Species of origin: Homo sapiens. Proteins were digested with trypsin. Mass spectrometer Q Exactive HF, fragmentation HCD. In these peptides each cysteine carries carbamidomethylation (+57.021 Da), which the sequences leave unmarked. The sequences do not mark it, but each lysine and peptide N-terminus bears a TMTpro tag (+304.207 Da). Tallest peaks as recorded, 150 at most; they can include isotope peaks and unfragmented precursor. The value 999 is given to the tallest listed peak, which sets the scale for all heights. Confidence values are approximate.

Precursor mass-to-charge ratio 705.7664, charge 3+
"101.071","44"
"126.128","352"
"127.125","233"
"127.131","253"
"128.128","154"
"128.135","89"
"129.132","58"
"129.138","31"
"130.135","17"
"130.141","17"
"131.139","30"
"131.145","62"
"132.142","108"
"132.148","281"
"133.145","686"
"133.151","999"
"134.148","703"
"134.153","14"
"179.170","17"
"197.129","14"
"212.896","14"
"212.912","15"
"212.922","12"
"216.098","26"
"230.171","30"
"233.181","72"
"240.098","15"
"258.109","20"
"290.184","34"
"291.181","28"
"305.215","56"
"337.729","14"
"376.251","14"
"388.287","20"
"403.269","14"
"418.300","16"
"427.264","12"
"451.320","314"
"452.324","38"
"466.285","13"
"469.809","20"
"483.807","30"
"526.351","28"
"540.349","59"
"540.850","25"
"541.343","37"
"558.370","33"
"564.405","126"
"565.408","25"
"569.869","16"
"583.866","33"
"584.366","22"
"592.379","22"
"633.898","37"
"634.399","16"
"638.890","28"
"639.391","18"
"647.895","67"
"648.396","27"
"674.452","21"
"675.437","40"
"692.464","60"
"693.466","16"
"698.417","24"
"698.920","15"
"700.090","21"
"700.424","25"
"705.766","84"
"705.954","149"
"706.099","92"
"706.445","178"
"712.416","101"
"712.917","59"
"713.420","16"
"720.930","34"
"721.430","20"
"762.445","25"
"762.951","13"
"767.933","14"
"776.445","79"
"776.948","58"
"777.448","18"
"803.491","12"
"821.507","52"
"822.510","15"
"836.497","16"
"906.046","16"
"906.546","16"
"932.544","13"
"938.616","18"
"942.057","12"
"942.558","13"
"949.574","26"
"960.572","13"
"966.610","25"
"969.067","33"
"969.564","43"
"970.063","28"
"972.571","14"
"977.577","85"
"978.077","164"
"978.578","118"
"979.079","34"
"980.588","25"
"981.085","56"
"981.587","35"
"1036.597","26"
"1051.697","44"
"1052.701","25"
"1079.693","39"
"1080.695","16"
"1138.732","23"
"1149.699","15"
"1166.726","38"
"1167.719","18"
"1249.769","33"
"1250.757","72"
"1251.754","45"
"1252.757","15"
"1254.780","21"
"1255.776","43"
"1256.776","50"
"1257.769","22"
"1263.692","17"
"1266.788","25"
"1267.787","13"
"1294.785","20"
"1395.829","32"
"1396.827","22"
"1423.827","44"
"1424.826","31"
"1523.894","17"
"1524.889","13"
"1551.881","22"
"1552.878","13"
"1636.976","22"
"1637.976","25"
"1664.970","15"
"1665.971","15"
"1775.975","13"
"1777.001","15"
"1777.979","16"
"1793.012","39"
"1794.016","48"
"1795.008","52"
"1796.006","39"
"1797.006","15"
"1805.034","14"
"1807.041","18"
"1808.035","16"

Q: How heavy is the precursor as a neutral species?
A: 2114.277 Da [(m/z − 1.00728) × 3].

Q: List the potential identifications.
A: PRPPTLLSQEQIK
Estimated confidence: very strong
Close rivals: none close

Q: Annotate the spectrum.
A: imm. Q 101.071 | reporter 126.128 | reporter 127.125 | reporter 127.131 | reporter 128.128 | reporter 128.135 | reporter 129.132 | reporter 129.138 | reporter 130.135 | reporter 130.141 | reporter 131.139 | reporter 131.145 | reporter 132.142 | reporter 132.148 | reporter 133.145 | reporter 133.151 | reporter 134.148 | reporter 134.153 | int. SQ 216.098 | int. QE-H2O 240.098 | int. QE 258.109 | intact tag 305.215 | b5++ 427.264 | y1+ 451.320 | y1+ iso1 452.324 | y5-H2O++ 466.285 | b6++ 483.807 | b7++ 540.349 | b7++ iso1 540.850 | b2-NH3+ 541.343 | b2+ 558.370 | y2+ 564.405 | y2+ iso1 565.408 | b8++ 583.866 | b8++ iso1 584.366 | b9-H2O++ 638.890 | b9-H2O++ iso1 639.391 | b9++ 647.895 | b9++ iso1 648.396 | y3-H2O+ 674.452 | y3-NH3+ 675.437 | y3+ 692.464 | y3+ iso1 693.466 | parent-NH3+++ 700.090 | parent-NH3+++ iso1 700.424 | parent+++ 705.766 | parent+++ iso1 706.099 | b10++ 712.416 | b10++ iso1 712.917 | b10++ iso2 713.420 | b11-NH3++ 767.933 | b11++ 776.445 | b11++ iso1 776.948 | b11++ iso2 777.448 | y4-H2O+ 803.491 | y4+ 821.507 | y4+ iso1 822.510 | b5-NH3+ 836.497 | y5-NH3+ 932.544 | a6+ 938.616 | y5+ 949.574 | b6+ 966.610 | y6+ 1036.597 | a7+ 1051.697 | a7+ iso1 1052.701 | b7+ 1079.693 | b7+ iso1 1080.695 | a8+ 1138.732 | b8+ 1166.726 | b8+ iso1 1167.719 | a9+ 1266.788 | a9+ iso1 1267.787 | b9+ 1294.785 | a10+ 1395.829 | a10+ iso1 1396.827 | b10+ 1423.827 | b10+ iso1 1424.826 | a11+ 1523.894 | a11+ iso1 1524.889 | b11+ 1551.881 | b11+ iso1 1552.878 | a12+ 1636.976 | a12+ iso1 1637.976 | b12+ 1664.970 | b12+ iso1 1665.971

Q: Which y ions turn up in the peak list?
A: y1, y2, y3, y4, y5 and y6.

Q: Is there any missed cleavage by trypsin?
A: Count: 0.

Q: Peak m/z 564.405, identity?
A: Ion y2+ is the peak at m/z 564.405: the last 2 residues (IK), charge 1+.

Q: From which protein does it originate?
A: Eukaryotic translation initiation factor 3 subunit B (EIF3B, P55884), residues 706 to 718.